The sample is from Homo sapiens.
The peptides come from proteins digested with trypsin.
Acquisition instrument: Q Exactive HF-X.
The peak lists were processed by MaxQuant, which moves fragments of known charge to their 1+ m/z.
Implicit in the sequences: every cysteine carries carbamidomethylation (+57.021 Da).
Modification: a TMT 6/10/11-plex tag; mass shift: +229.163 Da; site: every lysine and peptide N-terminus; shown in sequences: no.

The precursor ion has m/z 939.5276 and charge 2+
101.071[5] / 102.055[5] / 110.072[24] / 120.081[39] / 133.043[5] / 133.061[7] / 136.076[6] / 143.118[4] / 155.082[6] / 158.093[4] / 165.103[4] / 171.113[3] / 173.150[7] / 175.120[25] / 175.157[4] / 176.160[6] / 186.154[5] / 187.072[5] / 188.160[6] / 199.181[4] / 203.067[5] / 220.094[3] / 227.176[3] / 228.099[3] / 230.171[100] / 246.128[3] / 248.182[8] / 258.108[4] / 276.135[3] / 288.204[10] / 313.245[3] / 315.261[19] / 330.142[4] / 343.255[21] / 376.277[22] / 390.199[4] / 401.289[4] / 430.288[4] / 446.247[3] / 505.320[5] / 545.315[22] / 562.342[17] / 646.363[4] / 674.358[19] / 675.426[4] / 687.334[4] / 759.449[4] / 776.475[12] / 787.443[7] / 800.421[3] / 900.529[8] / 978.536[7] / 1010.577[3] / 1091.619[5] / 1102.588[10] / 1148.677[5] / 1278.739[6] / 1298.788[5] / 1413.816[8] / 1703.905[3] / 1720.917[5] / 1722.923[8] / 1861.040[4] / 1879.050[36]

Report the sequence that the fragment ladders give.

The neutral mass of the precursor (m/z 939.5276, 2+) is 1877.041 Da.

y ions: C-terminus first, starting mass water plus a proton (19.018):
y1 376.277: +357.259 = K(+229.16)
y2 505.320: +129.043 = E
y3 562.342: +57.022 = G
y4 675.426: +113.084 = L/I
y5 776.475: +101.049 = T
y7 978.536: +202.061 = maybe A + M, or D + S; order not shown
y8 1091.619: +113.083 = L/I
Mass difference, last y ion to MH+: 786.43 = a stretch of undetermined residues

b ladder, starting at 1.007 for a proton, read from the N-terminus:
b1 343.255: +342.248 = L/I with the terminal +229.16
b2 430.288: +87.033 = S
b3 545.315: +115.027 = D
b4 674.358: +129.043 = E
b5 787.443: +113.085 = L/I
b6 900.529: +113.086 = L/I
b8 1102.588: +202.059 = maybe A + M, or D + S; order not shown

Result: LSDELL<gap 202.059>TLGEK, incomplete where a mass is shown. Each L may be isoleucine.

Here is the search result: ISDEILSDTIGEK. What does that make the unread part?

Gap 202.059 -> SD (202.059)
Total: 1877.040 Da calculated, 1877.041 Da from the precursor.

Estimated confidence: 99%
What each peak is:
- 102.055: immonium E
- 230.171: cleaved tag
- 315.261: a1
- 343.255: b1
- 376.277: y1
- 430.288: b2
- 505.320: y2
- 545.315: b3
- 562.342: y3
- 646.363: a4
- 674.358: b4
- 675.426: y4
- 759.449: y5-NH3
- 776.475: y5
- 787.443: b5
- 900.529: b6
- 978.536: y7
- 1091.619: y8
- 1102.588: b8